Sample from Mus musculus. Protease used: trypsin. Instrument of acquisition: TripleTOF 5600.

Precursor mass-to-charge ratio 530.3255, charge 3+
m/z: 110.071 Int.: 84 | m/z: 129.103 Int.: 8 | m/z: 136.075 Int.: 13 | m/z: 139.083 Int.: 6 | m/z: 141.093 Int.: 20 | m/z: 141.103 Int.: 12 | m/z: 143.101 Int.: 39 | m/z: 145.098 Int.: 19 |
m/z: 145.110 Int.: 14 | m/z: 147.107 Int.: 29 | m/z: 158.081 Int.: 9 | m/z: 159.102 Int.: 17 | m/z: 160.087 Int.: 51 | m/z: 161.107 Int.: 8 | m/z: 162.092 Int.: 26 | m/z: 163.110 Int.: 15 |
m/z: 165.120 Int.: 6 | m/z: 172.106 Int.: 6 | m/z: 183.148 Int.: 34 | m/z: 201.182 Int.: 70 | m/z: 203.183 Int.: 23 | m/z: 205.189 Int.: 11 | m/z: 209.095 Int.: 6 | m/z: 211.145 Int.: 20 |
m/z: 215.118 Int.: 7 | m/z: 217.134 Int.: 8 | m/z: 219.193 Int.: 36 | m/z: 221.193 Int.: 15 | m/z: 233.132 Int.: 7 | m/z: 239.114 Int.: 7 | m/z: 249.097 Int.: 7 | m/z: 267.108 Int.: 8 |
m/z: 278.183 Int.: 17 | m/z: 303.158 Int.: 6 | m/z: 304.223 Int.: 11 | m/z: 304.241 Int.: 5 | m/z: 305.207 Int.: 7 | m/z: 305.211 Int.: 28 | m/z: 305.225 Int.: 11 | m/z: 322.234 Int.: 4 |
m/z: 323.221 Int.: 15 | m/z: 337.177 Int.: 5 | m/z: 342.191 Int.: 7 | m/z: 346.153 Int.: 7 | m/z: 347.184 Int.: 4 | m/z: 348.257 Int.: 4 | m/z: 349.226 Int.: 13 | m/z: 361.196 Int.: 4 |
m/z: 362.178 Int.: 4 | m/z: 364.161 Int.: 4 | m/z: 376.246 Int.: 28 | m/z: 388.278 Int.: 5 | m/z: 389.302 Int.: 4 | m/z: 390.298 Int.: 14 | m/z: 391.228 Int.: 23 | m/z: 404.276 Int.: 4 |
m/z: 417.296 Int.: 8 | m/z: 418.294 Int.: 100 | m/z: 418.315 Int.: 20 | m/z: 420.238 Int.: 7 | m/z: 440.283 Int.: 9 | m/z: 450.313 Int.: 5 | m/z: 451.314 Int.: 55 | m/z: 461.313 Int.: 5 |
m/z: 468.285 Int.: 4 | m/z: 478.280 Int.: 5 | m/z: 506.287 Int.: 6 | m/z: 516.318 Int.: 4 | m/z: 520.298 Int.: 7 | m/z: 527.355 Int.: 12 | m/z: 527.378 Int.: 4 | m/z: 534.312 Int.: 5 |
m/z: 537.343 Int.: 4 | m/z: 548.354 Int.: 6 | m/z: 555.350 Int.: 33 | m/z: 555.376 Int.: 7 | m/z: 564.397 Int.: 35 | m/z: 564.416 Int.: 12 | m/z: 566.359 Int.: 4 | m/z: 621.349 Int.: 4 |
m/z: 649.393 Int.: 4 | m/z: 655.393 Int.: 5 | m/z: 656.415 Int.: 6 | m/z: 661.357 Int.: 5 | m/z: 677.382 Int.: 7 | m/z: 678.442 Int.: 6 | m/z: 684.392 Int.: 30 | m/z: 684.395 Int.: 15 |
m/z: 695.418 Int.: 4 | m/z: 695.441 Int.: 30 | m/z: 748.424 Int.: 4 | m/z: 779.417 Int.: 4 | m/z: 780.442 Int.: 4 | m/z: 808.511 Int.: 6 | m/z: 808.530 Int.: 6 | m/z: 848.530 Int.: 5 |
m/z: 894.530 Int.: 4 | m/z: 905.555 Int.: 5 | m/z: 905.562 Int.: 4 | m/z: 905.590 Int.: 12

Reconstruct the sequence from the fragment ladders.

From precursor m/z 530.3255 and charge 3+, the neutral mass comes to 1587.955 Da.

The y series goes from the C-terminus, and its starting value is water plus a proton (19.018):
y1 451.314: +432.296 = K(+304.21)
y2 564.397: +113.083 = L/I
y3 695.441: +131.044 = M
y4 808.530: +113.089 = L/I
y5 905.590: +97.060 = P
From the last y ion up to MH+: 683.37 = a gap that this step does not resolve

The b ions, taken from the N-terminus, build up from a proton (1.007):
b1 418.294: +417.287 = L/I with the terminal +304.21
b2 555.350: +137.056 = H
b3 684.395: +129.045 = E
b5 894.530: +210.135 = a gap that may be L/I + P (this step gives no order)
Whole peptide (MH+, less water) minus the last b ion: 676.42 = a gap that this step does not resolve

The peptide matched here is [iTRAQ8plex]-IHEPIMLK[iTRAQ8plex]; its mass is calculated as 1587.963 Da. Telling L from I takes more than these masses.

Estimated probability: 99%
What each peak is: 110.07 immonium H | 278.18 b2(2+) | 305.21 whole tag | 364.16 internal HEP | 390.30 a1 | 391.23 b4(2+) | 418.29 b1 | 451.31 y1 | 527.36 a2 | 537.34 b2-H2O | 555.35 b2 | 564.40 y2 | 656.42 a3 | 684.40 b3 | 695.44 y3 | 808.53 y4 | 894.53 b5 | 905.59 y5